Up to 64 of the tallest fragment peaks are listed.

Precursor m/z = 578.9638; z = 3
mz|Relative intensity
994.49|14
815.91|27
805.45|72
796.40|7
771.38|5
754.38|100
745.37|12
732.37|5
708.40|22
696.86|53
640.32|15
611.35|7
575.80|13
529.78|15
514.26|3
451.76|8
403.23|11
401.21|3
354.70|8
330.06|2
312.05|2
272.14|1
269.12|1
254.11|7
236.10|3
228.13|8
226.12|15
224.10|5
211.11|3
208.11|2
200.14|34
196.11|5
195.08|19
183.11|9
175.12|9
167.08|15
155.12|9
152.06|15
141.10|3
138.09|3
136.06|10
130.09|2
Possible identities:
* LGGLDTRPHY(+79.97)ITRR (prob. 40%)
* LGGLDT(+79.97)RPHYITRR (prob. 15%)
* another sequence or form (prob. 45%)
Too few site-determining ions to place the modification firmly.
Neutral mass: 1733.870 Da
Fragment ions for the leading candidate: 175.12 -> y1, 200.14 -> a3, 228.13 -> b3, 640.32 -> y9 2+, 745.37 -> y11-H2O 2+, 754.38 -> y11 2+

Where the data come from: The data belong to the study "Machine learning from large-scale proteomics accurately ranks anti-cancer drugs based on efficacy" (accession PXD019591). This sample is of Homo sapiens origin. Experimental condition: material: cancer cell line. Proteins were subjected to digestion with trypsin. Acquired on Q Exactive Plus.